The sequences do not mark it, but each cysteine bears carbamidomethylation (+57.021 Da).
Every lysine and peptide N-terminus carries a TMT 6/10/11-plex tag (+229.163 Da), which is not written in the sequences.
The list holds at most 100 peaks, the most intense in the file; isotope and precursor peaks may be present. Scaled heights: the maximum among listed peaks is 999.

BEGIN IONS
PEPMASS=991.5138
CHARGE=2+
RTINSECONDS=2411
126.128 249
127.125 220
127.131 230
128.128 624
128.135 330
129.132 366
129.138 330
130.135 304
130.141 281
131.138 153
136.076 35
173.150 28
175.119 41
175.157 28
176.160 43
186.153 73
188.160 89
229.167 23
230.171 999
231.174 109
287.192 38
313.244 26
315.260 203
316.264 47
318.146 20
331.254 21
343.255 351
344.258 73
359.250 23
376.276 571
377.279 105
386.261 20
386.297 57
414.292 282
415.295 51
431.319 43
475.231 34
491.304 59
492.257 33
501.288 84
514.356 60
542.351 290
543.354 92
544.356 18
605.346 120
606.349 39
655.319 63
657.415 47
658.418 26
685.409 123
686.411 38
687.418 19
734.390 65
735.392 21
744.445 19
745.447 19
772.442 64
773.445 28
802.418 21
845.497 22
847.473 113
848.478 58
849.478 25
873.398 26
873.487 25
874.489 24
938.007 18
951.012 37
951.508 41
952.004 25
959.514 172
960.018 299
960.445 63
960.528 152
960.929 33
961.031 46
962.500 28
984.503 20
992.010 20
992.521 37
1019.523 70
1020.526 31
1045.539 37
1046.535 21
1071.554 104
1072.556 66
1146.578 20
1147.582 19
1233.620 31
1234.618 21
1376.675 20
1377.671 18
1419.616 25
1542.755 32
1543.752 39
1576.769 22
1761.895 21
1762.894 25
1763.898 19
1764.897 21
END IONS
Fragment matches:
376.276,y1
491.304,y2
605.346,y3
734.390,y4
847.473,y5
962.500,y6
343.255,b1
414.292,b2
542.351,b3
685.409,b4
772.442,b5
873.487,b6
359.250,y1-17
1045.539,y7-64
1146.578,y8-64
1233.620,y9-64
1376.675,y10-64
1071.554,b8-64
1542.755,b12-64
315.260,a1
386.297,a2
514.356,a3
657.415,a4
744.445,a5
845.497,a6
959.514,p-64(2+)
230.171,cleaved tag
126.128,reporter ion
127.125,reporter ion
127.131,reporter ion
128.128,reporter ion
128.135,reporter ion
129.132,reporter ion
129.138,reporter ion
130.135,reporter ion
130.141,reporter ion
131.138,reporter ion
231.174,cleaved tag 13C
316.264,a1 13C
344.258,b1 13C
377.279,y1 13C
415.295,b2 13C
543.354,b3 13C
544.356,b3 13C2
606.349,y3 13C
658.418,a4 13C
686.411,b4 13C
687.418,b4 13C2
735.392,y4 13C
773.445,b5 13C
848.478,y5 13C
849.478,y5 13C2
874.489,b6 13C
960.018,p-64(2+) 13C
960.528,p-64(2+) 13C2
961.031,p-64(2+) 13C3
1046.535,y7-64 13C
1072.556,b8-64 13C
1147.582,y8-64 13C
1234.618,y9-64 13C
1377.671,y10-64 13C
1543.752,b12-64 13C
Ranked matches:
1) LAQE(+14.02)STM(+15.99)DIENDK, 90%
Modifications: methylation on E4 and oxidation on M7
Theoretical neutral mass: 1981.0080 Da
Mass error: +2.6 ppm
Backbone bonds with an ion: 12 of 12
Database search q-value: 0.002

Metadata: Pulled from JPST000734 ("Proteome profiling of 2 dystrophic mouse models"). Taxon: Mus musculus. Conditions of this sample: strain: C57BL/6 background; material: tibialis anterior muscle; health: mixed: healthy and Duchenne muscular dystrophy models; multiplexed genotypes: wild type, mdx, mdx52 (3 mice each); fraction: IEF fraction 25. Proteolysis: trypsin. Acquired on Q Exactive with HCD.